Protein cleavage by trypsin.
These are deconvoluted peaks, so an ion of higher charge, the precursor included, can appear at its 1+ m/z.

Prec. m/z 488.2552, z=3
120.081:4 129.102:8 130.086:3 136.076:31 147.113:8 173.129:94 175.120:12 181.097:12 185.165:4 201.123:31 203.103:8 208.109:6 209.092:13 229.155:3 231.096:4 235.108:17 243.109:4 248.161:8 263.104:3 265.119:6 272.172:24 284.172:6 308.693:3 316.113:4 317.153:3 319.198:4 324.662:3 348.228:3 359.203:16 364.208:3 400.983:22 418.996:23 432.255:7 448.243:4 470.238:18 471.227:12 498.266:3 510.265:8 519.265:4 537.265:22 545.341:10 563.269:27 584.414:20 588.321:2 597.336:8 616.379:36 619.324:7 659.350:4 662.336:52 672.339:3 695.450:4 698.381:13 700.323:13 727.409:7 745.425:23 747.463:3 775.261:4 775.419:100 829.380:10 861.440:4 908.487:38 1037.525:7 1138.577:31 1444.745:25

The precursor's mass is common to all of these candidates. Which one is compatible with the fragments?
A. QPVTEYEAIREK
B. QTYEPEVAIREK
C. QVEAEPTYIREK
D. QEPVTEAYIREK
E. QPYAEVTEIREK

Answer: A, QPVTEYEAIREK. Matched ions (b and y): 11 for A, 5 for B, 3 for C, 4 for D and 5 for E.

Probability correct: 99%
Fragment annotation: 147.113 -> y1; 432.255 -> y3; 545.341 -> y4; 616.379 -> y5; 308.693 -> y5++; 745.425 -> y6; 908.487 -> y7; 1037.525 -> y8; 519.265 -> y8++; 1138.577 -> y9; 619.324 -> y10++; 129.102 -> y1-H2O; 130.086 -> y1-NH3; 727.409 -> y6-H2O; 364.208 -> y6-H2O++; 510.265 -> y8-H2O++; 208.109 -> b2-H2O; 209.092 -> b2-NH3; 537.265 -> b5-H2O; 700.323 -> b6-H2O; 829.380 -> b7-H2O; 136.076 -> imm. Y